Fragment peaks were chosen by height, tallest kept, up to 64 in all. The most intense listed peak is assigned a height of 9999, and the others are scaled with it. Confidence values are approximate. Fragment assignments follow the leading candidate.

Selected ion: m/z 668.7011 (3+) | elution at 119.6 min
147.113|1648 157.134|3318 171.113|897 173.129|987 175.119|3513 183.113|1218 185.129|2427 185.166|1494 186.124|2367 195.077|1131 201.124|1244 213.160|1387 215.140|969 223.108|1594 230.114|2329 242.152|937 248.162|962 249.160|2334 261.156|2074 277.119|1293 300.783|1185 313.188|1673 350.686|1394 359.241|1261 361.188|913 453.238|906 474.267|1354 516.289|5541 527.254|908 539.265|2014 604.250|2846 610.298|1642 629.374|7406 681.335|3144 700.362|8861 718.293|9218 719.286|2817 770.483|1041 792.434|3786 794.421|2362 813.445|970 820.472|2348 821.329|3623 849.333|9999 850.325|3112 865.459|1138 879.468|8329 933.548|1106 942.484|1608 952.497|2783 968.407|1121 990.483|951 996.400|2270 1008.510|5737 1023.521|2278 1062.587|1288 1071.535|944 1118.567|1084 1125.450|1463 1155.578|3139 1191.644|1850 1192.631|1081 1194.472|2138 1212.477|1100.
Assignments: y1 at 175.119 | y3 at 359.241 | y4 at 474.267 | y6 at 700.362 | y6++ at 350.686 | y7 at 813.445 | y8 at 942.484 | y9 at 1071.535 | b2 at 213.160 | b8 at 820.472 | b9 at 933.548 | b10 at 1062.587 | b11 at 1191.644 | a2 at 185.166
First choice: VLALHTNALEELPEDALR
Conf.: 90%
Chemical formula: C88H146N24O29; Monoisotopic mass: 2003.0688 Da; Mass error: +6.3 ppm; Share of listed intensity explained: 19%; Protein's organism: Rattus norvegicus; Residues the ladder does not order: V1-L2, A3-A8, P13-E14, A16-L17

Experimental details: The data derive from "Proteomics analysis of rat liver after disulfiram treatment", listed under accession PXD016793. The sample was sourced from Rattus norvegicus. Sample conditions: strain: Sprague-Dawley; material: liver; treatment: disulfiram; dose: 100 mg/kg body weight; medium: standard diet; time: 12 weeks. The protease here was trypsin. Peptides were fragmented with HCD and the spectra were recorded on Q Exactive.